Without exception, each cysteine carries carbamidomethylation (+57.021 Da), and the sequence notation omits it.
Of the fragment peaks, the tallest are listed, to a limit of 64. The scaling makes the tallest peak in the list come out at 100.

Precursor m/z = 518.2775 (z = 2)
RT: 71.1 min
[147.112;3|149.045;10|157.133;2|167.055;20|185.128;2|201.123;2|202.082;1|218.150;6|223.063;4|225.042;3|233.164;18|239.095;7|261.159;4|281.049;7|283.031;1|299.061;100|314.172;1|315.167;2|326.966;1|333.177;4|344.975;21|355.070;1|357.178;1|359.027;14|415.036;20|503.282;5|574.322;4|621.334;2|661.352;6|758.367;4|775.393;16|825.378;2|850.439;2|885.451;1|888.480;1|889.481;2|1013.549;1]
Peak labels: 233.164 a2 | 775.393 y8 | 218.150 y2 | 661.352 y7 | 503.282 y5 | 574.322 y6 | 261.159 b2 | 758.367 y8-NH3 | 333.177 y3 | 147.112 y1 | 315.167 y3-H2O | 201.123 y2-NH3 | 888.480 y9 | 357.178 internal-AGLD
Peptide candidates:
1. FLNSAGLDAK [99%]
PTMs: none
Chemical formula: C46H74N12O15
Monoisotopic mass: 1034.5397 Da
Backbone bonds with an ion: 8 of 9
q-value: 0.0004
Precursor neutral mass: 1034.540 Da

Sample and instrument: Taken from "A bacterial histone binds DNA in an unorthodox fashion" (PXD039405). Whole cell extracts or sucrose-gradient fractions digested with LysC/trypsin (iST PreOmics kit); nano-LC C18 with DMSO/formic acid gradients; data-dependent positive mode on Q Exactive (HCD) or LTQ Orbitrap Velos (CID); MaxQuant label-free quantification. Digest: trypsin. Fragmentation by HCD.